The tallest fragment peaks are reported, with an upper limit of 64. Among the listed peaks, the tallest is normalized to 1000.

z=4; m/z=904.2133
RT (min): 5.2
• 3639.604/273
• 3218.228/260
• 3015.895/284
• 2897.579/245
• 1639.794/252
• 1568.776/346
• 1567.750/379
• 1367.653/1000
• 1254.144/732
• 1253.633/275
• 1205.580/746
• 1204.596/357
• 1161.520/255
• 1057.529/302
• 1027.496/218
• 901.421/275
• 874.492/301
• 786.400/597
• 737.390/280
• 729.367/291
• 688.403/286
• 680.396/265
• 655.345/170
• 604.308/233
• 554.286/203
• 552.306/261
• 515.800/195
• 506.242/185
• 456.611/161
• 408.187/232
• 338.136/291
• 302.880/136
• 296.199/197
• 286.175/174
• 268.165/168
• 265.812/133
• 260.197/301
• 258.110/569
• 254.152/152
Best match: QEPAPVVEEKPAVESGTIIASIYFDFDKYEIK via the M+1 peak
Estimated probability: 0.75
Competing matches: EEPAPVVEEKPAVESGTIIASIYFDFDKYEIK (confidence 0.10)
Precursor neutral mass: 3612.824 Da (M+1 peak)
Fragment matches, taking the likeliest candidate:
y2	260.197
y4	552.306
y5	680.396
y6+++	265.812
y8	1057.529
y9	1204.596
y10	1367.653
y12	1567.750
y22++	1253.633
b2	258.110
b10++	554.286
b3-NH3	338.136
b4-H2O	408.187
b6-H2O	604.308
internal-APV	268.165
internal-PVV	296.199
y22++ iso1	1254.144

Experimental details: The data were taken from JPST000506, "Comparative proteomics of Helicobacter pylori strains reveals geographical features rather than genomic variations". Sample details: organism: Helicobacter pylori. Proteins were subjected to digestion with trypsin.